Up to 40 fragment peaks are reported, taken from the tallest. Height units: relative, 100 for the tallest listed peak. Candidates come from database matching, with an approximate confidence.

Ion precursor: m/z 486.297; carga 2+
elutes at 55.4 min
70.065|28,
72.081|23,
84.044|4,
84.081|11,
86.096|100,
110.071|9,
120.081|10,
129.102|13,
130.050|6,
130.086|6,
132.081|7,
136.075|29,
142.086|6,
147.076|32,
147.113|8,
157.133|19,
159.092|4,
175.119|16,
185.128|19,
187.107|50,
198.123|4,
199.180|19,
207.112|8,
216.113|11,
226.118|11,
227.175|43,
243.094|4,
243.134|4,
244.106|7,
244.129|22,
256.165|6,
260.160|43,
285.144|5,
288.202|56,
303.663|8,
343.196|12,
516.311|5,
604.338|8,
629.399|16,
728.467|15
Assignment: GK[+58.0055]VLIDIR, 75%
Ion assignments:
  72.081 Imm-V
  86.096 Imm-L/I
  175.119 y1
  226.118 b2-18
  244.129 b2
  288.202 y2
  343.196 b3
  516.311 y4
  629.399 y5
  728.467 y6

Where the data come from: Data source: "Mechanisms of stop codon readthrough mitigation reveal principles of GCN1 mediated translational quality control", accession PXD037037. Species listed for the study: Caenorhabditis elegans and Homo sapiens. Peptides were produced with trypsin as the protease. Setup: Q Exactive HF, HCD.